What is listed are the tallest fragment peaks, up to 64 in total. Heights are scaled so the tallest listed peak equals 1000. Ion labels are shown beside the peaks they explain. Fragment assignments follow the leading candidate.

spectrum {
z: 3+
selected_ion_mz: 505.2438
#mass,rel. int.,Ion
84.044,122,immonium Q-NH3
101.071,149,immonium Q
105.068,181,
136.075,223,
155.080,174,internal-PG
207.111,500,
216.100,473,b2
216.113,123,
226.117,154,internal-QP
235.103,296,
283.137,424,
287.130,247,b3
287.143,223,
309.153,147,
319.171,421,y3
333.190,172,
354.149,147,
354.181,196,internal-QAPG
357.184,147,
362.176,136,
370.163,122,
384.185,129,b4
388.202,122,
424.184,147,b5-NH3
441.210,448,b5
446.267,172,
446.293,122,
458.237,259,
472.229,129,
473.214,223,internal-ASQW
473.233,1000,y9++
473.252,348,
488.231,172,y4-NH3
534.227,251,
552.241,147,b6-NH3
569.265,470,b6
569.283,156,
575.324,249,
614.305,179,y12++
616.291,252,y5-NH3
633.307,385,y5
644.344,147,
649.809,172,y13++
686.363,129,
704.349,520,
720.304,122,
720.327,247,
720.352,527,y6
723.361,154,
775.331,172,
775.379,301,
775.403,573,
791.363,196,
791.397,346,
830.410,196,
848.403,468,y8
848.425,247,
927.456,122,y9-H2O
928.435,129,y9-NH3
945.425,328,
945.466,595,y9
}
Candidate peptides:
1) SQAPGQPGASQWGSR (high, 99%)
Modified residues: none
Calculated mass: 1512.7070 Da
Matched intensity: 47%
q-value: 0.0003
Source protein: DAZ-associated protein 1 (DAZAP1, Q96EP5)
Taxon: Homo sapiens
Measured neutral mass: 1512.710 Da
Order not shown by the fragments: S1-Q2, G8-A9, Q11-W12, G13-R15

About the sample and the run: The sample originates from Homo sapiens. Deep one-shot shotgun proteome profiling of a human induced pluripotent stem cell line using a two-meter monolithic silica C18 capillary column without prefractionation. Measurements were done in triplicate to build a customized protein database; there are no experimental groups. Protein cleavage by trypsin. Note that the instrument was TripleTOF 5600.